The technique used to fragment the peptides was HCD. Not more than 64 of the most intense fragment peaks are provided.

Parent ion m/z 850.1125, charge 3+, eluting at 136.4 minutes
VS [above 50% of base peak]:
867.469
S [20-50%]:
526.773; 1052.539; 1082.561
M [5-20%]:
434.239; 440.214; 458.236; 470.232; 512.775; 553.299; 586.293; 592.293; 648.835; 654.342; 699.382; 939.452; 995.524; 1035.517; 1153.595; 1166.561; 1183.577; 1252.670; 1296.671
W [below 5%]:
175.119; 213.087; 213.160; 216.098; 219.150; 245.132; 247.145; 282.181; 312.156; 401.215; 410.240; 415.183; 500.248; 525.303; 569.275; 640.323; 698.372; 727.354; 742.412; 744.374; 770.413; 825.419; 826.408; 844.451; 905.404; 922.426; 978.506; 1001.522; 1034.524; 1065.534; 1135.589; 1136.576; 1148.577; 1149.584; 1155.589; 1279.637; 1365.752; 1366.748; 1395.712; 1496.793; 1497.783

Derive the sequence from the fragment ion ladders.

The uncharged mass of the precursor at m/z 850.1125 (3+) is 2547.316 Da.

y-ion series, C-terminus onward, starting at 19.018 (water plus a proton):
y1 175.119: +156.101 = R
y3 401.215: +226.096 = possibly E + P
y4 458.236: +57.021 = G
y5 586.293: +128.057 = Q
y6 699.382: +113.089 = L/I
y7 770.413: +71.031 = A
y8 867.469: +97.056 = P
y9 995.524: +128.055 = Q
y10 1082.561: +87.037 = S
y11 1153.595: +71.034 = A
y12 1252.670: +99.075 = V
y13 1365.752: +113.082 = L/I
y14 1496.793: +131.041 = M
Whole peptide (MH+) minus the last y ion: 1051.53 = an unassigned stretch

b ladder from the N-terminus, baseline proton = 1.007:
b2 213.087: +212.080 = possibly D + P
b3 312.156: +99.069 = V
b4 440.214: +128.058 = Q
b5 553.299: +113.085 = L/I
b6 654.342: +101.043 = T
b8 825.419: +171.077 = possibly G + N
b9 939.452: +114.033 = N
b10 1052.539: +113.087 = L/I
b11 1183.577: +131.038 = M
b12 1296.671: +113.094 = L/I

So far the sequence reads [212.080 Da]VQLT[171.077 Da]NLMLVASQPALQG[226.096 Da]R, with masses in place of the unread parts. Each L may be isoleucine.

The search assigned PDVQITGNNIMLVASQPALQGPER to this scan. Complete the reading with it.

212.080 = PD (calculated 212.080)
171.077 = GN (calculated 171.064)
226.096 = PE (calculated 226.095)
Calculated mass 2547.312 Da; observed 2547.316 Da.

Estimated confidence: 0.99
Peak annotations: {"175.119": "y1", "213.087": "b2", "213.160": "int LV", "216.098": "int SQ", "245.132": "int IM", "282.181": "int PAL", "312.156": "b3", "401.215": "y3", "410.240": "int QPAL", "434.239": "y8++", "440.214": "b4", "458.236": "y4", "525.303": "a5", "553.299": "b5", "569.275": "y5-NH3", "586.293": "y5", "654.342": "b6", "699.382": "y6", "770.413": "y7", "825.419": "b8", "867.469": "y8", "922.426": "b9-NH3", "939.452": "b9", "978.506": "y9-NH3", "995.524": "y9", "1034.524": "b10-H2O", "1035.517": "b10-NH3", "1052.539": "b10", "1065.534": "y10-NH3", "1082.561": "y10", "1135.589": "y11-H2O", "1136.576": "y11-NH3", "1153.595": "y11", "1155.589": "a11", "1166.561": "b11-NH3", "1183.577": "b11", "1252.670": "y12", "1279.637": "b12-NH3", "1296.671": "b12", "1365.752": "y13", "1366.748": "y13 isotope", "1496.793": "y14", "1497.783": "y14 isotope"}